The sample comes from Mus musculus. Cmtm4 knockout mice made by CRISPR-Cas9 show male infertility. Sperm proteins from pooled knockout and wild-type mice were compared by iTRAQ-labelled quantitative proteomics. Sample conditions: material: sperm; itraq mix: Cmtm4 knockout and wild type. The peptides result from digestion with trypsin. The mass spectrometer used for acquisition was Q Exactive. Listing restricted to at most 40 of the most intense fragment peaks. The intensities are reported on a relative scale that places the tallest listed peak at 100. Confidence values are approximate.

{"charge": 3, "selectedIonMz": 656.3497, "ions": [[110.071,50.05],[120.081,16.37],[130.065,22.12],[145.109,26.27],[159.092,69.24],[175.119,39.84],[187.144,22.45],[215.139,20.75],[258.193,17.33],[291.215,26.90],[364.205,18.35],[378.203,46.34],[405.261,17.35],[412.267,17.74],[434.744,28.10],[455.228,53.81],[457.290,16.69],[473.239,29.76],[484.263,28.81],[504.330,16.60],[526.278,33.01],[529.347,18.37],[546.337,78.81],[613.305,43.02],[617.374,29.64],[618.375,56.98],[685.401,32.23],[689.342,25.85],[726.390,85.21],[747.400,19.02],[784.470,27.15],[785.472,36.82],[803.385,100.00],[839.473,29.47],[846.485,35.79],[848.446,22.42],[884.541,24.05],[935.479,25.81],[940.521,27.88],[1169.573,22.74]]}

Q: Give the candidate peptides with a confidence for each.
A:
  [iTRAQ4plex]-LFVGGLDWSTTQETLR | firm

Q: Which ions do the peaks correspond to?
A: 120.081 is Imm-F; 145.109 is whole tag; 159.092 is Imm-W; 175.119 is y1; 258.193 is b1; 405.261 is b2; 504.330 is b3; 618.375 is b5; 747.400 is y6; 846.485 is b7; 848.446 is y7; 935.479 is y8

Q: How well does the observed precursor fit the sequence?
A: Error -0.5 ppm vs. calculated m/z 656.3500.

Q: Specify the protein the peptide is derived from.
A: DAZ-associated protein 1 (Dazap1, Q9JII5), residues 12 to 27.

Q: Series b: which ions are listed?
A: b1, b2, b3, b5 and b7.